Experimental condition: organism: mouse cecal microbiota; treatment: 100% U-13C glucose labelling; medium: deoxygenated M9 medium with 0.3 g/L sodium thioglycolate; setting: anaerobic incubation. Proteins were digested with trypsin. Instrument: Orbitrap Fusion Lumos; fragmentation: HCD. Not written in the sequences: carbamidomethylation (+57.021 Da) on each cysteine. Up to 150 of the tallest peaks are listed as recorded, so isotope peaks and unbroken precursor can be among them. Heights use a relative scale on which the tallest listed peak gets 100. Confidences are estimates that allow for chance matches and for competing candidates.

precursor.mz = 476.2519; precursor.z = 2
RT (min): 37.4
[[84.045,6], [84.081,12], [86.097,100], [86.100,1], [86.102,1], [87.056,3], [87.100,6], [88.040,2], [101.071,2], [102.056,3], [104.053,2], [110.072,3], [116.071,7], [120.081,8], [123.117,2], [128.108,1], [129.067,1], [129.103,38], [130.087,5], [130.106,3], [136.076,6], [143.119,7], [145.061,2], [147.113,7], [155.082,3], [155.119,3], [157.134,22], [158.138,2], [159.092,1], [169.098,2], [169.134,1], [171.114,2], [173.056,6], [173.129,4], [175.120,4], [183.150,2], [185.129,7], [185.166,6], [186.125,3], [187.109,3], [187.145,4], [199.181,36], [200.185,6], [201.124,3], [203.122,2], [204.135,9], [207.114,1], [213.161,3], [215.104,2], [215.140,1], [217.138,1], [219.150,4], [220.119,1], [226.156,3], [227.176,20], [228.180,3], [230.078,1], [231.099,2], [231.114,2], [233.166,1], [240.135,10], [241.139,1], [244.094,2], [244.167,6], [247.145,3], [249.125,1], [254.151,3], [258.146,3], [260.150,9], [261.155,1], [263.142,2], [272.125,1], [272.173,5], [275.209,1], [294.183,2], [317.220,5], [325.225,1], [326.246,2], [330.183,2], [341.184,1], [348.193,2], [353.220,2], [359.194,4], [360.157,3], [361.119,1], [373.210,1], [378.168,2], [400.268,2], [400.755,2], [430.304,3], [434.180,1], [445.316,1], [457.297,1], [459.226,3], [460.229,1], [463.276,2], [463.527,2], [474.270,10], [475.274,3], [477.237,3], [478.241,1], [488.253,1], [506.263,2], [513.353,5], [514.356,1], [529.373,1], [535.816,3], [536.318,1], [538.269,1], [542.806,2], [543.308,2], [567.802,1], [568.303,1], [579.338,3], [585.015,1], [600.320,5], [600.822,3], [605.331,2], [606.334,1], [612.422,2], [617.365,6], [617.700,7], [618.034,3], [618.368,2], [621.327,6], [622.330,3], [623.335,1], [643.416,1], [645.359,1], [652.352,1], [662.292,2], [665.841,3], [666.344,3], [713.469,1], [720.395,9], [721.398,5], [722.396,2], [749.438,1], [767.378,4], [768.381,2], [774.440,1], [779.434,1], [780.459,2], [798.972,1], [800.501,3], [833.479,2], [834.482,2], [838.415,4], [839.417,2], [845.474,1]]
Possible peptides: {"LADNMLFK": "15%", "LVFDCIGK": "10%"}
The fragments do not clearly separate these candidates.
Peak labels under the best match: 147.113 [y1] | 294.183 [y2] | 652.352 [y5] | 767.378 [y6] | 838.415 [y7] | 185.129 [b2] | 129.103 [y1-H2O] | 130.087 [y1-NH3] | 157.134 [a2] | 361.119 [internal DNM] | 84.081 [immonium K-NH3] | 86.097 [immonium L/I] | 87.056 [immonium N] | 88.040 [immonium D] | 104.053 [immonium M] | 120.081 [immonium F] | 130.106 [y1-H2O M+1] | 158.138 [a2 M+1] | 768.381 [y6 M+1] | 839.417 [y7 M+1]